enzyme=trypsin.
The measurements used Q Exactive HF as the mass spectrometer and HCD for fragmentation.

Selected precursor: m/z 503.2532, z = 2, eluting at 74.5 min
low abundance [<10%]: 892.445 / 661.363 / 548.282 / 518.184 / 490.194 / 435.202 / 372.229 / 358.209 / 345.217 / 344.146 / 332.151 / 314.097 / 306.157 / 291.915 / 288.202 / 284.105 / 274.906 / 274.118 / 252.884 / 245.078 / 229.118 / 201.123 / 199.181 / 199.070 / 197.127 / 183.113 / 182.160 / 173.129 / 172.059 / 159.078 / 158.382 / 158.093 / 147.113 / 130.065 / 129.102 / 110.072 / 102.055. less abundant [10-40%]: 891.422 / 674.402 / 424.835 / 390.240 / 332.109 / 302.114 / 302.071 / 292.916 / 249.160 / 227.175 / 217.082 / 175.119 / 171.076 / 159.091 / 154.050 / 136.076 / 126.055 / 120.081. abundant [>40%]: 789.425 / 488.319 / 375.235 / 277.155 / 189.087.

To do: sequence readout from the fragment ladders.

Given a precursor m/z of 503.2532 and a charge of 2+, the neutral mass equals 1004.492 Da.

Take water plus a proton (19.018) as the start and read the y series from the C-terminus:
y1 175.119: +156.101 = R
y2 288.202: +113.083 = L/I
y3 375.235: +87.033 = S
y4 488.319: +113.084 = L/I
y5 674.402: +186.083 = W
y6 789.425: +115.023 = D
Difference between MH+ and the last y ion: 216.07 = tentatively D + T, or E + S, order unknown

We read the b series from the N-terminus, starting from a proton (1.007):
b2 217.082: +216.075 = tentatively D + T, or E + S, order unknown
b3 332.109: +115.027 = D
b4 518.184: +186.075 = W

Putting the steps together: <gap 216.075>DWLSLR. This is not a full sequence. Leu and Ile weigh the same, so both are written L.

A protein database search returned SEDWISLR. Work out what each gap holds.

216.075 = SE (calculated 216.075)
Peptide mass: 1004.493 Da (calculated).

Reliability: 0.99
Fragment annotation: [(102.055, "imm E"), (158.093, "y1-17"), (159.091, "imm W"), (173.129, "IS-28 internal"), (175.119, "y1"), (183.113, "IS-18 internal"), (189.087, "a2"), (199.070, "b2-18"), (201.123, "IS internal"), (217.082, "b2"), (245.078, "ED internal"), (274.118, "DW-28 internal"), (288.202, "y2"), (302.114, "DW internal"), (314.097, "b3-18"), (332.109, "b3"), (358.209, "y3-17"), (375.235, "y3"), (488.319, "y4"), (490.194, "a4"), (518.184, "b4"), (674.402, "y5"), (789.425, "y6")]